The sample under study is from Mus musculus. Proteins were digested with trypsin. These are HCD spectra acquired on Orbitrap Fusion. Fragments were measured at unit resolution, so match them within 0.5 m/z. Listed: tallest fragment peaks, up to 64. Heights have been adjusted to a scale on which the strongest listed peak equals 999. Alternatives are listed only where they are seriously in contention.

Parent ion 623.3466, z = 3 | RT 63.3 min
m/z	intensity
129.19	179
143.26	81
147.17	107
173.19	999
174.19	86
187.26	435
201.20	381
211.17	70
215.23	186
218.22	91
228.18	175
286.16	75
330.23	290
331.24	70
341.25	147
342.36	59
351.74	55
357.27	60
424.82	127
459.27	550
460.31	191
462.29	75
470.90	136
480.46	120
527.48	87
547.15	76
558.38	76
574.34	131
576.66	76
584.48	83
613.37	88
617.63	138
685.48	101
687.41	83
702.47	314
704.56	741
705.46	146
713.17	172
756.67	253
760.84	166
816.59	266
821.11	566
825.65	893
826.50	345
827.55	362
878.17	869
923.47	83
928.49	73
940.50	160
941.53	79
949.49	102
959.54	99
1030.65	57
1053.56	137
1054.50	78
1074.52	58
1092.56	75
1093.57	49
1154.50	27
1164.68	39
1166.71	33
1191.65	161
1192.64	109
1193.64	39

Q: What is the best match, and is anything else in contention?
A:
1) INEARVQELIQENLAK [99%]

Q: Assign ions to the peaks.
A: 129.19 -> y1-H2O, 147.17 -> y1, 201.20 -> y2-NH3, 211.17 -> b2-NH3, 218.22 -> y2, 228.18 -> b2, 351.74 -> y6++, 357.27 -> b3, 470.90 -> b8++, 527.48 -> b9++, 574.34 -> y5, 617.63 -> parent-H2O+++, 685.48 -> y6-NH3, 702.47 -> y6, 756.67 -> y13++, 821.11 -> y14++, 825.65 -> b14++, 878.17 -> y15++, 928.49 -> y8, 940.50 -> b8, 941.53 -> b8 iso1, 1053.56 -> b9, 1054.50 -> b9 iso1, 1166.71 -> b10

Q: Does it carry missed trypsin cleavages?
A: 1, located after R5.